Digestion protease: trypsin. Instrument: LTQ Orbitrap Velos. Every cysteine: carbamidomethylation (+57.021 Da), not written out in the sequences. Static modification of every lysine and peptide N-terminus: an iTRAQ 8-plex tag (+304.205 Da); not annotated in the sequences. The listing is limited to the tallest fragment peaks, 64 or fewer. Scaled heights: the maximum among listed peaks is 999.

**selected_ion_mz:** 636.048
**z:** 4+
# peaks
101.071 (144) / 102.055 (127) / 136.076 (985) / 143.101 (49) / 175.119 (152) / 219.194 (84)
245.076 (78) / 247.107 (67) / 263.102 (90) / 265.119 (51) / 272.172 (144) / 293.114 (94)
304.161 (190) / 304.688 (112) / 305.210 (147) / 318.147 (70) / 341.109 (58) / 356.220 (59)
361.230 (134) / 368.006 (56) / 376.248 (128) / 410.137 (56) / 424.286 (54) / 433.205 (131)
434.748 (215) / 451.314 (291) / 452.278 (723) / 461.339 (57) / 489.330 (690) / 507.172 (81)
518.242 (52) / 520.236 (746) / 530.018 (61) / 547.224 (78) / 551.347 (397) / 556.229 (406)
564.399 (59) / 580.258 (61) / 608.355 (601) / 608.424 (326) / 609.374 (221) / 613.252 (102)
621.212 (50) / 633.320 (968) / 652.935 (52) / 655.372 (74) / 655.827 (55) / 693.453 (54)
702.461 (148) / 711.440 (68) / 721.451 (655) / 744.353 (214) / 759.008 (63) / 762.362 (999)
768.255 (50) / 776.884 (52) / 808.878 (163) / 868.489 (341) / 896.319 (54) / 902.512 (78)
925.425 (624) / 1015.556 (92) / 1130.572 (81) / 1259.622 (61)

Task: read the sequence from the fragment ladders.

The 4+ precursor at m/z 636.048 corresponds to a neutral mass of 2540.163 Da.

y-ion series, C-terminus onward, starting at 19.018 (water plus a proton):
y1 175.119: +156.101 = R
y2 304.161: +129.042 = E
y3 433.205: +129.044 = E
y4 520.236: +87.031 = S
y5 633.320: +113.084 = L/I
y6 762.362: +129.042 = E
y7 925.425: +163.063 = Y
Last y ion to MH+: 1615.75 = an unresolved gap

The b series goes from the N-terminus, and its starting value is a proton (1.007):
b1 452.278: +451.271 = F with the terminal +304.21
b2 551.347: +99.069 = V
b4 721.451: +170.104 = tentatively A + V, or G + L/I, order unknown
b5 868.489: +147.038 = M(+15.99)
b6 1015.556: +147.067 = F
b7 1130.572: +115.016 = D
b8 1259.622: +129.050 = E

The complement of y 925.425 lies 357.13 from b 1259.622: an unresolved gap

What the steps support is FV[170.104 Da]M[+15.9949]FDE[357.13 Da]YELSEER; they leave the rest open. L is written for L/I.

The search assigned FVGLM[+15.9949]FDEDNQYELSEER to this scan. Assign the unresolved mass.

170.104 Da is GL, whose residues add up to 170.106.
357.13 Da is DNQ, whose residues add up to 357.128.
Its calculated mass is 2540.168 Da, and the precursor gives 2540.163.

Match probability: 99%
Peak assignments:
| m/z | ion |
|---|---|
| 101.071 | immonium Q |
| 102.055 | immonium E |
| 136.076 | immonium Y |
| 175.119 | y(1) |
| 245.076 | internal-DE |
| 263.102 | internal-FD |
| 265.119 | internal-YE-CO |
| 293.114 | internal-YE |
| 304.161 | y(2) |
| 305.210 | cleaved tag |
| 318.147 | internal-GLM[+15.9949] |
| 410.137 | internal-M[+15.9949]FD |
| 424.286 | a(1) |
| 433.205 | y(3) |
| 452.278 | b(1) |
| 507.172 | internal-FDED |
| 518.242 | y(8)-H2O++ |
| 520.236 | y(4) |
| 551.347 | b(2) |
| 633.320 | y(5) |
| 721.451 | b(4) |
| 744.353 | y(6)-H2O |
| 762.362 | y(6) |
| 868.489 | b(5) |
| 925.425 | y(7) |
| 1015.556 | b(6) |
| 1130.572 | b(7) |
| 1259.622 | b(8) |